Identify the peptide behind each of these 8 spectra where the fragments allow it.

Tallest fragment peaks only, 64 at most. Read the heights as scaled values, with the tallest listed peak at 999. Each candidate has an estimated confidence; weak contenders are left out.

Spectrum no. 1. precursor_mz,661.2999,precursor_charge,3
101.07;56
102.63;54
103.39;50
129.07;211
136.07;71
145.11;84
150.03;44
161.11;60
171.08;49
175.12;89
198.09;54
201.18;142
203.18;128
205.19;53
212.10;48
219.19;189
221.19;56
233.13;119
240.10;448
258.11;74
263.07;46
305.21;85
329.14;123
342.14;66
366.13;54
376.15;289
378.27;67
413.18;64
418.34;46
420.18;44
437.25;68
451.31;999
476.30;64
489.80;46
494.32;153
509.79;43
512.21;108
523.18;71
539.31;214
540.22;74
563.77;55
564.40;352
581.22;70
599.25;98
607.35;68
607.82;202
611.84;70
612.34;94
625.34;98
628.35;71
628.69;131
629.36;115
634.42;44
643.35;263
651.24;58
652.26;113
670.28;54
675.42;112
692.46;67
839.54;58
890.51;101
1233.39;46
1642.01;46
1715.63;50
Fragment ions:
  451.31 y1 +K(+304.21)
  564.40 y2 +I
  692.46 y3 +Q
  607.82 y7++
  643.35 y8++ +A
  258.11 b2 +(+42.01)-SQ
  329.14 b3 +A
  675.42 y3-NH3
  240.10 b2-H2O
  512.21 b5-H3PO4
  599.25 b6-H3PO4
  670.28 b7-H3PO4
  376.15 internal PYD
  651.24 internal PYDM(+15.99)Q
  101.07 immonium Q
  136.07 immonium Y
Candidate: (+42.01)-SQAS(+79.97)NSAPYDM(+15.99)QIK(+304.21)
Match confidence: possible
Runners-up: (+42.01)-SQASNS(+79.97)APYDM(+15.99)QIK(+304.21) - possible
Measured neutral mass: 1980.878 Da

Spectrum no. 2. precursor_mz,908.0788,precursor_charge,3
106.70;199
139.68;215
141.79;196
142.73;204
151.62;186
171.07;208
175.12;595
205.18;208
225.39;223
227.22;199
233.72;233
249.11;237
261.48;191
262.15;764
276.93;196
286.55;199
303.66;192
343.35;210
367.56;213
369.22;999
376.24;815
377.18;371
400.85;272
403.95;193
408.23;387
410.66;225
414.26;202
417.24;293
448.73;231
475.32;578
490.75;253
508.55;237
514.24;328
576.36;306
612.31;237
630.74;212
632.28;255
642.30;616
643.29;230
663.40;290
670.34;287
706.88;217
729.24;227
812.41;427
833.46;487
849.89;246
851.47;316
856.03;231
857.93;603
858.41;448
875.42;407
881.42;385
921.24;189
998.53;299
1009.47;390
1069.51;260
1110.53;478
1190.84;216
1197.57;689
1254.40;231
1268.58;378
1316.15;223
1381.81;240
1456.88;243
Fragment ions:
  175.12 y1 +R
  262.15 y2 +S
  377.18 y3 +D
  514.24 y4 +H
  642.30 y5 +Q
  812.41 y7 +GL
  376.24 b1 +(+304.21)-A
  475.32 b2 +V
  576.36 b3 +T
  663.40 b4 +S
  851.47 b6 +ST
  998.53 b7 +M(+15.99)
  249.11 y4-NH3++
  881.42 y8-H3PO4
  1009.47 y9-H3PO4
  1110.53 y10-H3PO4
  1197.57 y11-H3PO4
  1268.58 y12-H3PO4
  833.46 b6-H2O
  875.42 p-H3PO4+++
Candidate: (+304.21)-AVTSSTM(+15.99)ATDAASTQS(+79.97)GLQHDSR
Match confidence: confident
Theoretical neutral mass: 2721.2220 Da | Measured neutral mass: 2721.215 Da | Order not fixed by the main ion series: S5-T6, A8-S16, G17-L18

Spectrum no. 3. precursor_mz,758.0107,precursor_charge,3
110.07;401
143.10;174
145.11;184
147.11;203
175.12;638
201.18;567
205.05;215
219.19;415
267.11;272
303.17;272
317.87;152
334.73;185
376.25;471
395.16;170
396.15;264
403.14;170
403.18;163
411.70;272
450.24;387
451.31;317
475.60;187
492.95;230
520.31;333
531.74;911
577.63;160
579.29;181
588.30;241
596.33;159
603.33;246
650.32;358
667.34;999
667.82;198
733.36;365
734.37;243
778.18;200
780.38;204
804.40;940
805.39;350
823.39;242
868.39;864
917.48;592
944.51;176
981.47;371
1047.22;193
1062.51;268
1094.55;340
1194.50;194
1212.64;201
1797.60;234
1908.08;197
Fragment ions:
  175.12 y1 +R
  303.17 y2 +Q
  450.24 y3 +F
  579.29 y4 +E
  650.32 y5 +A
  868.39 y7 +AM(+15.99)
  981.47 y8 +L
  1094.55 y9 +L
  376.25 b1 +(+304.21)-A
  520.31 b3 +SG
  667.34 b4 +M(+15.99)
  733.36 y6-CH4SO
  804.40 y7-CH4SO
  917.48 y8-CH4SO
  667.82 y11-NH3++
  823.39 b6-H3PO4
Candidate: (+304.21)-ASGM(+15.99)SS(+79.97)QELLAM(+15.99)AEFQR
Match confidence: possible
Runners-up: (+304.21)-ASGM(+15.99)S(+79.97)SQELLAM(+15.99)AEFQR - possible
Measured neutral mass: 2271.010 Da

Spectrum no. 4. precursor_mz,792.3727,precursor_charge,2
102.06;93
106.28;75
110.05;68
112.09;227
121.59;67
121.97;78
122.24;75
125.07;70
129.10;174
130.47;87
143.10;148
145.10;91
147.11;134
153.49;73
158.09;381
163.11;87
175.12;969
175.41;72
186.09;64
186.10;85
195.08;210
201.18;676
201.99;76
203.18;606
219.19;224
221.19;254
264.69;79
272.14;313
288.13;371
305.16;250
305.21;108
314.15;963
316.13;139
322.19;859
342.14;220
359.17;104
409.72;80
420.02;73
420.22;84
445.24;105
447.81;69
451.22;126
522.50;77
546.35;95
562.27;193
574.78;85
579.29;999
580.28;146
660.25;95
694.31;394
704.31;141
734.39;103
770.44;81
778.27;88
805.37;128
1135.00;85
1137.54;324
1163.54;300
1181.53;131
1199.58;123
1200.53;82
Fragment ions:
  175.12 y1 +R
  322.19 y2 +F
  451.22 y3 +E
  579.29 y4 +Q
  694.31 y5 +D
  158.09 y1-NH3
  305.16 y2-NH3
  102.06 immonium E
  112.09 immonium R-NH3
Candidate: (+42.01)-TS(+79.97)FK(+304.21)DQEFR
Match confidence: possible
Runners-up: (+42.01)-T(+79.97)SFK(+304.21)DQEFR - possible
Measured neutral mass: 1582.731 Da

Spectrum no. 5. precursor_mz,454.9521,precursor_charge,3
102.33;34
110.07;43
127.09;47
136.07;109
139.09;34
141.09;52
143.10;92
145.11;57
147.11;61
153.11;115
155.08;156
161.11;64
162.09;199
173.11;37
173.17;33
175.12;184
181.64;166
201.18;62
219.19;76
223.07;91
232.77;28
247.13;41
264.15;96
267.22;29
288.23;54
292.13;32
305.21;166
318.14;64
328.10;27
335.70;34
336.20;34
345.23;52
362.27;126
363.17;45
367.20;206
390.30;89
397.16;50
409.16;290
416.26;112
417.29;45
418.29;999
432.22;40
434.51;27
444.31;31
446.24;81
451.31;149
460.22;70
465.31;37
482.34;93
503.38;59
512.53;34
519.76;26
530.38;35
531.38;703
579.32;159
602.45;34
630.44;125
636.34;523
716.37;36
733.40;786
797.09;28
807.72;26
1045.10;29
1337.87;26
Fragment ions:
  175.12 y1 +R
  345.23 y3 +AV
  173.11 y3++
  416.26 y4 +A
  579.32 y5 +Y
  636.34 y6 +G
  733.40 y7 +P
  367.20 y7++
  418.29 b1 +(+304.21)-I
  531.38 b2 +I
  630.44 b3 +V
  716.37 y7-NH3
  390.30 a1
  503.38 a2
  602.45 a3
  127.09 internal PG-CO
  155.08 internal PG
  318.14 internal PGY
  363.17 internal GYAA
  460.22 internal PGYAA
  136.07 immonium Y
Candidate: (+304.21)-IIVPGYAAVR
Match confidence: confident
Theoretical neutral mass: 1361.8338 Da | Measured neutral mass: 1361.834 Da | Order not fixed by the main ion series: A8-V9

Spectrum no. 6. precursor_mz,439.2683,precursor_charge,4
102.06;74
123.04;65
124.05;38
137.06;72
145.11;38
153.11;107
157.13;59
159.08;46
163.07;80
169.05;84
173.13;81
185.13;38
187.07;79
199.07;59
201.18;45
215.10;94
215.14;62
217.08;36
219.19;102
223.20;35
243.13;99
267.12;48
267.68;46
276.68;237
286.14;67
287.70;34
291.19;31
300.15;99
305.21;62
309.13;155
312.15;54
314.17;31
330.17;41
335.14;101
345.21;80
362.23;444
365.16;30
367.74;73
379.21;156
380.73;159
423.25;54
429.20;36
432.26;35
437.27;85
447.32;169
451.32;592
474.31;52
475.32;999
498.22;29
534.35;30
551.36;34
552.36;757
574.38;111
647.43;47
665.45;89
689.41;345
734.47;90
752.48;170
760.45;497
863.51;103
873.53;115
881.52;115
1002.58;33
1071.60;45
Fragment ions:
  451.32 y1 +K(+304.21)
  552.36 y2 +T
  276.68 y2++
  665.45 y3 +L
  752.48 y4 +S
  881.52 y5 +E
  362.23 b1 +(+304.21)-G
  475.32 b2 +L
  574.38 b3 +V
  689.41 b4 +D
  760.45 b5 +A
  873.53 b6 +I
  1002.58 b7 +E
  534.35 y2-H2O
  267.68 y2-H2O++
  647.43 y3-H2O
  734.47 y4-H2O
  367.74 y4-H2O++
  863.51 y5-H2O
  432.26 y5-H2O++
  1071.60 b8-H2O
  447.32 a2
  157.13 internal AI-CO
  159.08 internal DA-CO
  185.13 internal AI
  187.07 internal DA
  199.07 internal ES-H2O
  215.10 internal VD
  215.14 internal LT
  217.08 internal ES
  243.13 internal IE
  286.14 internal VDA
  300.15 internal DAI
  312.15 internal IES-H2O
  314.17 internal AIE
  330.17 internal IES
  429.20 internal DAIE
  102.06 immonium E
  305.21 whole tag
Candidate: (+304.21)-GLVDAIESLTK(+304.21)
Match confidence: confident
Theoretical neutral mass: 1753.0447 Da | Measured neutral mass: 1753.044 Da | Order not fixed by the main ion series: none

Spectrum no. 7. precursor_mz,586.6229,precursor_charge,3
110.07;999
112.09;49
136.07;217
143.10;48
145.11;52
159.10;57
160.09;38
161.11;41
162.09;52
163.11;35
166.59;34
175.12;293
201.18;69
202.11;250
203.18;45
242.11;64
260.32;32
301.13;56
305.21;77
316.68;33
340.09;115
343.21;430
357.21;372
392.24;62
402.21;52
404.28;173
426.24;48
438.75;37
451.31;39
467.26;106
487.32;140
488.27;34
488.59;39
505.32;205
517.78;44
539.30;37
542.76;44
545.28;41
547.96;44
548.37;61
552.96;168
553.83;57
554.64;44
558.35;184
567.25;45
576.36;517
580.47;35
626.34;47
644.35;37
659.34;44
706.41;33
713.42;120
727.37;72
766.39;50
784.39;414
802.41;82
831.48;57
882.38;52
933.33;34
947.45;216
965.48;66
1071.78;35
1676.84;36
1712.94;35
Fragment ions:
  175.12 y1 +R
  343.21 y3 +PA
  882.38 y8
  404.28 b1 +(+304.21)-V
  505.32 b2 +T
  576.36 b3 +A
  713.42 b4 +H
  357.21 b4++
  438.75 b5++ +Y
  467.26 b6++ +G
  517.78 b7++ +T
  426.24 y4-H3PO4
  626.34 y6-H3PO4
  727.37 y7-H3PO4
  784.39 y8-H3PO4
  947.45 y9-H3PO4
  542.76 y10-H3PO4++
  487.32 b2-H2O
  558.35 b3-H2O
  659.34 b10-H3PO4++
  548.37 a3
  301.13 internal HY
  110.07 immonium H
  112.09 immonium R-NH3
  136.07 immonium Y
  305.21 whole tag
Candidate: (+304.21)-VTAHYGTAET(+79.97)PAR
Match confidence: confident
Theoretical neutral mass: 1756.8452 Da | Measured neutral mass: 1756.847 Da | Order not fixed by the main ion series: A8-T10, P11-A12

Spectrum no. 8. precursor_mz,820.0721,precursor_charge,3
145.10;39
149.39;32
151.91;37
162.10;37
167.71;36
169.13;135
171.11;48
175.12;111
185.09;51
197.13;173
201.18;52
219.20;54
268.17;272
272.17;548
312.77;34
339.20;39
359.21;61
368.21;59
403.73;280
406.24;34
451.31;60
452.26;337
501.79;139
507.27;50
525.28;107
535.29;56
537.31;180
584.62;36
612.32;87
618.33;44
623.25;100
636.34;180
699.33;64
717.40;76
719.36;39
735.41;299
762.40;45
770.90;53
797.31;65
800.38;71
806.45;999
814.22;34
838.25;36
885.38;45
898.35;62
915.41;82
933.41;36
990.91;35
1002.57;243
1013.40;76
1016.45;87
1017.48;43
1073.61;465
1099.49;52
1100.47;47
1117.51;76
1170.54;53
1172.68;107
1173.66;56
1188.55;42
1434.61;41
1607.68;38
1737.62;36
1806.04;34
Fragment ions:
  175.12 y1 +R
  272.17 y2 +P
  623.25 y5 +PSS(+79.97)
  797.31 y7 +SS
  898.35 y8 +T
  1013.40 y9 +D
  535.29 b2 +(+304.21)-TE
  636.34 b3 +T
  735.41 b4 +V
  806.45 b5 +A
  1002.57 b7 +PV
  1073.61 b8 +A
  1172.68 b9 +V
  525.28 y5-H3PO4
  612.32 y6-H3PO4
  699.33 y7-H3PO4
  800.38 y8-H3PO4
  915.41 y9-H3PO4
  1016.45 y10-H3PO4
  1117.51 y11-H3PO4
  1188.55 y12-H3PO4
  618.33 b3-H2O
  717.40 b4-H2O
  169.13 internal PV-CO
  171.11 internal VA
  185.09 internal SP
  197.13 internal PV
  268.17 internal VAP
  339.20 internal APVA
Candidate: (+304.21)-TETVAPVAVATTDTSSPSS(+79.97)PR
Match confidence: likely
Runners-up: (+304.21)-TETVAPVAVATTDTSSPS(+79.97)SPR - unlikely
Measured neutral mass: 2457.194 Da

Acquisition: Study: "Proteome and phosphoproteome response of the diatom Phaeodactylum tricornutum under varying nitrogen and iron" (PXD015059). Sample from Phaeodactylum tricornutum. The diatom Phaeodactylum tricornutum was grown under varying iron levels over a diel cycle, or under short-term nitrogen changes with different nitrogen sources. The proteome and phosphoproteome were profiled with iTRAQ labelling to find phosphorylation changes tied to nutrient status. The peptides come from proteins digested with trypsin. The spectra were recorded on LTQ Orbitrap Velos.